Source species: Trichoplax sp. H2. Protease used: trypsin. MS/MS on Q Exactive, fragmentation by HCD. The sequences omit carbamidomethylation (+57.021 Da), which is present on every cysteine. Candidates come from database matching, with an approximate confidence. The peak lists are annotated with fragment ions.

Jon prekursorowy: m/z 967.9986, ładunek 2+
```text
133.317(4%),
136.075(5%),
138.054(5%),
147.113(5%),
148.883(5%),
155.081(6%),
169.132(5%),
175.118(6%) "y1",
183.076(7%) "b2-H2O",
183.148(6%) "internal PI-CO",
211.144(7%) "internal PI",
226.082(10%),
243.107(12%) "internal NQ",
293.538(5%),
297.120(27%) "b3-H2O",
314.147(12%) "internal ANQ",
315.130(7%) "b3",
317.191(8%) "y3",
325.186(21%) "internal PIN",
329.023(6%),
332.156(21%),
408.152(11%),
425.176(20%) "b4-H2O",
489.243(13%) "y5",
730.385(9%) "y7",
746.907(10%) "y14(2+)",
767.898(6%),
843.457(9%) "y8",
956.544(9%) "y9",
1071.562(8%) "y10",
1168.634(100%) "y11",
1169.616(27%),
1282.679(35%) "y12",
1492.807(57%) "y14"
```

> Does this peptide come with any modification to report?
No, there is none to report.

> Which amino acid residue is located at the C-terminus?
Arginine, symbol R.

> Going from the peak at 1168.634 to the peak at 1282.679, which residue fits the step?
Taking the difference yields 114.045, in agreement with asparagine (N), residue mass 114.043.

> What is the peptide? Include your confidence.
EANQPINPDLIQLGDAAR
ID confidence: 99%

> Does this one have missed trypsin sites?
No site was missed.

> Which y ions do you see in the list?
y1, y3, y5, y7, y8, y9, y10, y11, y12 and y14.

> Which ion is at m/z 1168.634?
You are looking at y11 at m/z 1168.634, which corresponds to the last 11 residues (PDLIQLGDAAR), charge 1+.